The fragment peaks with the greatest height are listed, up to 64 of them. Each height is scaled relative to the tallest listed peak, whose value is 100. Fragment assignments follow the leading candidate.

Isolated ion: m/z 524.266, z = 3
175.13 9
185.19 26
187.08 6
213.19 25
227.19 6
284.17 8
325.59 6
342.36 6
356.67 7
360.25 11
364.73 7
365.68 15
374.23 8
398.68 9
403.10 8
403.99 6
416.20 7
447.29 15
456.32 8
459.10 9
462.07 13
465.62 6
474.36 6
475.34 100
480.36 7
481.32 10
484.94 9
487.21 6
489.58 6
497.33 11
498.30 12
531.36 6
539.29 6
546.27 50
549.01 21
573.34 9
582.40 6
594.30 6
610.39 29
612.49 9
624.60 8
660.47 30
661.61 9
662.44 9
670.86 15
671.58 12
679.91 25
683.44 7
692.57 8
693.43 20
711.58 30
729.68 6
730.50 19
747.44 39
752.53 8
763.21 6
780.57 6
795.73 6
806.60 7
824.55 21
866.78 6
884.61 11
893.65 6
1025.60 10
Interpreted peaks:
175.13: y1 +R
360.25: y3 +GQ
475.34: y4 +N[Deamidated]
546.27: y5 +A
660.47: y6 +N
747.44: y7 +S
374.23: y7^2+
481.32: y9^2+ +TL
679.91: y12^2+ +AYY
729.68: y13^2+ +V
213.19: b2 +LV
284.17: b3 +A
447.29: b4 +Y
610.39: b5 +Y
711.58: b6 +T
824.55: b7 +L
456.32: b8^2+ +S
1025.60: b9 +N
549.01: b10^2+ +A
670.86: y12-H2O^2+
693.43: b6-H2O
806.60: b7-H2O
185.19: a2
582.40: a5
683.44: a6
661.61: y6 13C
Best hit: LVAYYTLSNAN[Deamidated]GQR, 98%
Theoretical neutral mass: 1569.7787 Da
Intensity explained: 64%
Backbone bonds with an ion: 12 of 13
Observed mass: 1569.776 Da
Residues whose order the peaks leave open: G12-Q13

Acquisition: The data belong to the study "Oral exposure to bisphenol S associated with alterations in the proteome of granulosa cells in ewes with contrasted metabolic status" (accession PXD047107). The analysed material came from Ovis aries. The sample: strain: Ile-de-France; material: granulosa cells from preovulatory follicles; fraction: gel band 2. Peptides were generated by digestion with trypsin. Data acquired on LTQ Orbitrap Velos. Fragment masses are of low resolution, good to about 0.5 m/z.